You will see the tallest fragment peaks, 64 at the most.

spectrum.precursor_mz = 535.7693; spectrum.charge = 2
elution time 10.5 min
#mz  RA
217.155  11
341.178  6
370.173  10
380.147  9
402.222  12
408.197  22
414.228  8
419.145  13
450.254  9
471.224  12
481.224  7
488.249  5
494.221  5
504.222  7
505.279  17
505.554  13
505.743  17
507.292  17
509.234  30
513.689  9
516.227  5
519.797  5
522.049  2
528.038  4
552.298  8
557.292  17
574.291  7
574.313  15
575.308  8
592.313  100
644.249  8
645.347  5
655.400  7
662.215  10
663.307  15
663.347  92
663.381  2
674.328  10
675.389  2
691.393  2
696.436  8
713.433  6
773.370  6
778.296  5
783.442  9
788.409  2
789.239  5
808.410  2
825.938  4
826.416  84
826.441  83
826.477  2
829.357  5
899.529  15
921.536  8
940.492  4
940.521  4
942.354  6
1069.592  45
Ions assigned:
mz,ion
505.279,y4
592.313,y5 +S
663.347,y6 +A
826.416,y7 +Y
408.197,b3 +MIY
488.249,y4-NH3
645.347,y6-H2O
808.410,y7-H2O
Matches:
- MIYASSKDR (confidence 98%)
Modified residues: none | Mass error: +1.3 ppm | Explained intensity: 38% | Cleavages seen: 4 of 8

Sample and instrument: Origin (species): Arabidopsis thaliana. Conditions of this sample: material: seedlings; time: 10 days; extract: anti-GFP immunoprecipitation. Protease: trypsin. Fragmentation by CID; spectra measured on timsTOF Pro.